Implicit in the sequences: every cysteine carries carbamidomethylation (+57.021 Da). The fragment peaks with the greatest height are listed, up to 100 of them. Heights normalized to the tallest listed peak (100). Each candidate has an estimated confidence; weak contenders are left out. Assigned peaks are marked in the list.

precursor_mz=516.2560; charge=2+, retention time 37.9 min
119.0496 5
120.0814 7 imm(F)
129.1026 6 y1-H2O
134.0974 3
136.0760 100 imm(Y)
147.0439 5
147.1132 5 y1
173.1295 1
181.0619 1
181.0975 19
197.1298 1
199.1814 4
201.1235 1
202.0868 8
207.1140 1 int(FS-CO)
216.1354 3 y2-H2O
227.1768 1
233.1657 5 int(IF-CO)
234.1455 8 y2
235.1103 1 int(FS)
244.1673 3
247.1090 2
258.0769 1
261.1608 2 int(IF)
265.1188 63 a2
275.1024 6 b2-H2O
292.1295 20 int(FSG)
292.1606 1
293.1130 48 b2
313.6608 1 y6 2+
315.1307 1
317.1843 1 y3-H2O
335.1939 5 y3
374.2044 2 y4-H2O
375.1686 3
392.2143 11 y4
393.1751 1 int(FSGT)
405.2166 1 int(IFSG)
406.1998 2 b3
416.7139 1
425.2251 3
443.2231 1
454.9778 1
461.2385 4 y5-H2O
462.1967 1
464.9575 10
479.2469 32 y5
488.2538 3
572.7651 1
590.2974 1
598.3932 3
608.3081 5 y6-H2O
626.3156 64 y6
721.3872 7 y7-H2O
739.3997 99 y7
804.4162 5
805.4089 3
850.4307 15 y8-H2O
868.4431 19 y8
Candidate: YQ[Deamidated]IFSGTSK, firm, 99%
PTMs: deamidation on Q2
Chemical formula: C47H70N10O16
Calculated mass: 1030.4971 Da
Source protein: N-myc-interactor (NMI, Q13287)
Precursor neutral mass: 1030.497 Da

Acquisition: Biological source: Homo sapiens. enzyme=trypsin. Note that fragmentation was by HCD.